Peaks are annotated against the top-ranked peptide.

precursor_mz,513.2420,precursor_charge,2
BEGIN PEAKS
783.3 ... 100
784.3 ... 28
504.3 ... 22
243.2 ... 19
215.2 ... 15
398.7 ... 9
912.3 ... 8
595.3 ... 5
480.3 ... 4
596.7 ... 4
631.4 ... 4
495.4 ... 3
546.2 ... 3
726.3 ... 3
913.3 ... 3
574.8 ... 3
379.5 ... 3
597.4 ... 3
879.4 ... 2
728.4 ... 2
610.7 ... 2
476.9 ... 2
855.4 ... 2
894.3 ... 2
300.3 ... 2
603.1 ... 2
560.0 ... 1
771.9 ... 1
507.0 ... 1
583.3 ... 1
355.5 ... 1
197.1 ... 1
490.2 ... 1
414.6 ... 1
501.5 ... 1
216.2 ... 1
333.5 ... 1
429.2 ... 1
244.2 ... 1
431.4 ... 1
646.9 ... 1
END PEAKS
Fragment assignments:
215.2: a2
243.2: b2
480.3: y3
504.3: parent-H2O++
546.2: b5
595.3: y4
726.3: y5
783.3: y6
784.3: y6 isotope
879.4: b7
912.3: y7
913.3: y7 isotope
Proposed peptides:
1) LEGMDFWK	99%
PTMs: none
Molecular formula: C48H68N10O13S
Share of listed intensity explained: 78%
Bond coverage: 6 of 7
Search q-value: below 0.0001
Source protein: Uncharacterized protein (BEMITA_LOCUS11877, A0A9P0AK02)

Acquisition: Biological source: Bemisia tabaci. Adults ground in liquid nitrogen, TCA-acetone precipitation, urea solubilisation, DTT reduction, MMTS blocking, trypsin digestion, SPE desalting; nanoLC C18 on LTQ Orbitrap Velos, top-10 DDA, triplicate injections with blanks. Sample details: material: whole adult insects; medium: cotton seedlings. Proteolysis was carried out with trypsin. The peptides were measured on LTQ Orbitrap Velos. Fragments were measured at unit resolution, so match them within 0.5 m/z.